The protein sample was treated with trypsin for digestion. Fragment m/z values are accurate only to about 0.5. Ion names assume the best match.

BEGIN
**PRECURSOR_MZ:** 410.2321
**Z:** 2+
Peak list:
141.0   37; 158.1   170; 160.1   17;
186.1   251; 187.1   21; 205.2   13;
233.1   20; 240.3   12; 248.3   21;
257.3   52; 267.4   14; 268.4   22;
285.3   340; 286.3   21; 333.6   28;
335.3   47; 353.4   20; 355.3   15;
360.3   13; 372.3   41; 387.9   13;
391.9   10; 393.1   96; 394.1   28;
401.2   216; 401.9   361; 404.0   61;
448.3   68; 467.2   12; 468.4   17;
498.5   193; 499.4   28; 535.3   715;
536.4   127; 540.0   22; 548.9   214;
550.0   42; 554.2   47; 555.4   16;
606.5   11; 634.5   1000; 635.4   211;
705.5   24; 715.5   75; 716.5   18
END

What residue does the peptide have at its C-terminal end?
Lysine [K].

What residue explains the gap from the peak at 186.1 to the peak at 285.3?
Between the peaks lies a gap of 99.2, matching valine (V), for which the residue mass is 99.1.

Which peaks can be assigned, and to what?
248.3 -> y2, 335.3 -> y3, 448.3 -> y4, 535.3 -> y5, 634.5 -> y6, 705.5 -> y7, 353.4 -> y7++, 186.1 -> b2, 285.3 -> b3, 372.3 -> b4, 158.1 -> a2, 257.3 -> a3, 401.2 -> prec-H2O++, 536.4 -> y5 isotope, 635.4 -> y6 isotope

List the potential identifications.
NAVSLSTK
ID confidence: 0.99
Next best: none found

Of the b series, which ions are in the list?
b2, b3 and b4.

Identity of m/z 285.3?
The ion b3 gives the peak at m/z 285.3; it corresponds to the first 3 residues (NAV), charge 1+.

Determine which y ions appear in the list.
y2, y3, y4, y5, y6 and y7.

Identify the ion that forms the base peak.
The signal at m/z 634.5 is annotated y6: the last 6 residues (VSLSTK), charge 1+.